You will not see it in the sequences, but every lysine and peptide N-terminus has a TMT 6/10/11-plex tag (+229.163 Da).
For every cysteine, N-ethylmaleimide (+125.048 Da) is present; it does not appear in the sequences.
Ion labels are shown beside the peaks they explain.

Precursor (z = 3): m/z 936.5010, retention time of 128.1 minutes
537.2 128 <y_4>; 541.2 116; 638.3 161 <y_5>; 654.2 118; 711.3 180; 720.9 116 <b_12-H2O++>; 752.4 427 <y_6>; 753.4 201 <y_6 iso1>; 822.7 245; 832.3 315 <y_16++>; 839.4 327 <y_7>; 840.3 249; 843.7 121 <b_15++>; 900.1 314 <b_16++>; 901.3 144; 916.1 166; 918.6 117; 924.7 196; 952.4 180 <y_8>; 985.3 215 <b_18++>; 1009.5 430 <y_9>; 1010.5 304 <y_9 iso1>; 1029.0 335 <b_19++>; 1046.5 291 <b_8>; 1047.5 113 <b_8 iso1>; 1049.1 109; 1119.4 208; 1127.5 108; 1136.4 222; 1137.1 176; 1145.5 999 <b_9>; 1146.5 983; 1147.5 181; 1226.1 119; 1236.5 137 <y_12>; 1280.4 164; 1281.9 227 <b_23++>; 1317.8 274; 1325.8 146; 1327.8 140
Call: ELGAFGLQ[+0.9840]VPSELGGLGLSNTQYAR
Estimated probability: 0.50
Could also be: something else (prob. 0.50)
Precursor neutral mass: 2806.481 Da

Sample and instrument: Species: Mus musculus. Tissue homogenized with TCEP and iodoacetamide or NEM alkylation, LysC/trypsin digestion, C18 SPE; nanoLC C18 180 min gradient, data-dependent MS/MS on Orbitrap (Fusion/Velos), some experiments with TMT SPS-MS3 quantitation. The proteins underwent trypsin digestion. Run on LTQ Orbitrap Velos, fragmented with CID. Low-resolution MS/MS; allow 0.5 m/z on fragment masses.